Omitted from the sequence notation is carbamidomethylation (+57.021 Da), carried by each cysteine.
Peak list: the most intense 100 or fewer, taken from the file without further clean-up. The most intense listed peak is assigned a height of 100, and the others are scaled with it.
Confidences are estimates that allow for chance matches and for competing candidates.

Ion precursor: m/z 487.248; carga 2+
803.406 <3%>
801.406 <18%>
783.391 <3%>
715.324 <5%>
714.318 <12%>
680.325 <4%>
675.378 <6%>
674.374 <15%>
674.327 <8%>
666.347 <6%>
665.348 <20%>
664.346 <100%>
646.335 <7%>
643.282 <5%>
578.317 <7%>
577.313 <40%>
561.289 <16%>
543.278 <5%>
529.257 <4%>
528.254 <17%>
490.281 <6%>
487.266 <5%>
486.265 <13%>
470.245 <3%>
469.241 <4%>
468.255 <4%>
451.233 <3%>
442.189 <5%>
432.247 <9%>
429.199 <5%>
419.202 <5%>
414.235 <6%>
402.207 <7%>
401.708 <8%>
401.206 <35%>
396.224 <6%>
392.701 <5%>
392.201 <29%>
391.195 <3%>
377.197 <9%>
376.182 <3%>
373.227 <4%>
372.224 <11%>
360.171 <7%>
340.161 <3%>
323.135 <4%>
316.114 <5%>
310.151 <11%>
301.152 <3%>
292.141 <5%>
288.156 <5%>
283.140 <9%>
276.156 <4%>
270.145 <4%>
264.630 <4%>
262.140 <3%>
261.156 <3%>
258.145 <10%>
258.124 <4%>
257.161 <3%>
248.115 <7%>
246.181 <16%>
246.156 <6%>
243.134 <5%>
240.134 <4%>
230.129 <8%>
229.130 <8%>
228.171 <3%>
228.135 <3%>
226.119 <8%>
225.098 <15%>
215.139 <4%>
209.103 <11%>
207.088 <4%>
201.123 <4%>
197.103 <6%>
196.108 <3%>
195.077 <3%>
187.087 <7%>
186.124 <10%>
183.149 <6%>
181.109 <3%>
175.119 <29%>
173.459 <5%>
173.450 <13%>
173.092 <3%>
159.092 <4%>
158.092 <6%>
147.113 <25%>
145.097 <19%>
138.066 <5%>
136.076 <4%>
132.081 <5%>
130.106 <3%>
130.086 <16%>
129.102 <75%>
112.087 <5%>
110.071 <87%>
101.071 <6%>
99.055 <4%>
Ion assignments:
175.119	y1 +R
246.156	y2 +A
377.197	y3 +M
490.281	y4 +I
577.313	y5 +S
664.346	y6 +S
801.406	y7 +H
401.206	y7++
173.092	b2 +TA
310.151	b3 +H
158.092	y1-NH3
229.130	y2-NH3
360.171	y3-NH3
646.335	y6-H2O
783.391	y7-H2O
392.201	y7-H2O++
292.141	b3-H2O
145.097	a2
181.109	int AH-CO
197.103	int HS-CO
201.123	int SI
207.088	int HS-H2O
209.103	int AH
225.098	int HS
270.145	int SSI-H2O
288.156	int SSI
110.071	immonium H
112.087	immonium R-NH3
392.701	y7-H2O++ isotope
401.708	y7++ isotope
402.207	y7++ 2nd isotope
578.317	y5 isotope
665.348	y6 isotope
666.347	y6 2nd isotope
Likeliest peptide: TAHSSIMAR
Est. probability: 0.99
PTMs: none; Formula: C39H68N14O13S; Calculated monoisotopic mass: 972.4811 Da; Bonds covered: 7 of 8; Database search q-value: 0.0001; Organism: Fusobacterium nucleatum; Residues the ladder does not order: T1-A2
Another precursor seems to contribute: DGKIEGEVK, charge 2, m/z 487.76; its peaks: y1 147.113, y2 246.181, b3 301.152, b4 414.235, y4 432.247, b5 543.278, y5 561.289, y6 674.374

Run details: The analysed material came from Fusobacterium nucleatum subsp. nucleatum ATCC 23726. Sample conditions: strain: ATCC 23726; material: cells; genome: NZ_CP028109.1. Proteins were cut into peptides with trypsin. Acquisition: HCD on Orbitrap Fusion.